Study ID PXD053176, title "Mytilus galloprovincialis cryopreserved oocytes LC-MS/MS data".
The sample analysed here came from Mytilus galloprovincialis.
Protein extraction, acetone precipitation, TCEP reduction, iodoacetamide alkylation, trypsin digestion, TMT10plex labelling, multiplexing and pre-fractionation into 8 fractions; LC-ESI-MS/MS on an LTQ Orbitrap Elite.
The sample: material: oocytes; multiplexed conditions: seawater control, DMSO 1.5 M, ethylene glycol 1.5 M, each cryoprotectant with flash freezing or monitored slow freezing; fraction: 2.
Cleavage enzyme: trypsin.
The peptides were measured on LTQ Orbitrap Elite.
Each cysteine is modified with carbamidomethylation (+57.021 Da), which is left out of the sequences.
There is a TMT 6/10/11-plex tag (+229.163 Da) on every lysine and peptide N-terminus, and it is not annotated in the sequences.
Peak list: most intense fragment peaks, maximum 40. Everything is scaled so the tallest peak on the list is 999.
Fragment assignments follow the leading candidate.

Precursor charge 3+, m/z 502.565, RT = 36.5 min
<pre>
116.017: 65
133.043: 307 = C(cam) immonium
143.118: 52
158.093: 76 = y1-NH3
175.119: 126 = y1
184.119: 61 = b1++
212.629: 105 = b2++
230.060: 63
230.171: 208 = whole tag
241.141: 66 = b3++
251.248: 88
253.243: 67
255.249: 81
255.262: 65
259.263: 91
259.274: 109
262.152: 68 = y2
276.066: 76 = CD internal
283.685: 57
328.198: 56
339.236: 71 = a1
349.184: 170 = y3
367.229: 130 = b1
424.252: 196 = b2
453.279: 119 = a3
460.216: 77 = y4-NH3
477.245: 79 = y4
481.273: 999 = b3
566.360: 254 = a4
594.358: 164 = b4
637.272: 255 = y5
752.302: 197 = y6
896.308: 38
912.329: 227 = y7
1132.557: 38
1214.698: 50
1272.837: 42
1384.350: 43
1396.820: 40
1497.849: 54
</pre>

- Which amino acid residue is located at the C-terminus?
  That is arginine (R).

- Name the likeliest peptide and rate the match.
  HGGICDCQSSR
Chance of being right: 99%

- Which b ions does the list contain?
  b1, b2, b3 and b4.